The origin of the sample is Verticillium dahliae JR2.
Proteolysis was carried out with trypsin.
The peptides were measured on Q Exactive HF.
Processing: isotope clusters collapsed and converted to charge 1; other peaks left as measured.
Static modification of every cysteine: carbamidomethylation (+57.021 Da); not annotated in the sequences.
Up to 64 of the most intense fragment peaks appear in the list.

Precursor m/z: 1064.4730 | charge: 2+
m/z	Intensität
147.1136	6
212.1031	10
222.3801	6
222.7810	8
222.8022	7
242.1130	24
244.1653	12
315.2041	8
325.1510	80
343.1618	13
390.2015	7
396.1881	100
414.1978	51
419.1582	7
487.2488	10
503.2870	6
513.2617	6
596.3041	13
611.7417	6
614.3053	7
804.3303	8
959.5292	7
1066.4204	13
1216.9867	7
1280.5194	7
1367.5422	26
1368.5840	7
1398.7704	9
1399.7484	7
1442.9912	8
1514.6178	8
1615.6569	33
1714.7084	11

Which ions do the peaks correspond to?
147.1136,y1
244.1653,y2
315.2041,y3
487.2488,y5
804.3303,y8
1066.4204,y10
1280.5194,y12
1367.5422,y13
1514.6178,y14
1615.6569,y15
1714.7084,y16
242.1130,b2
343.1618,b3
414.1978,b4
513.2617,b5
614.3053,b6
325.1510,b3-H2O
396.1881,b4-H2O
596.3041,b6-H2O

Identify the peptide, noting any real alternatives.
[Acetyl]-AQTAVTFSDVFDDSDGDAPK
ID confidence: 99%

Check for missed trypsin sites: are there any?
Count: 0.

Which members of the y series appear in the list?
y1, y2, y3, y5, y8, y10, y12, y13, y14, y15 and y16.

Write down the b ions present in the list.
b2, b3, b4, b5 and b6.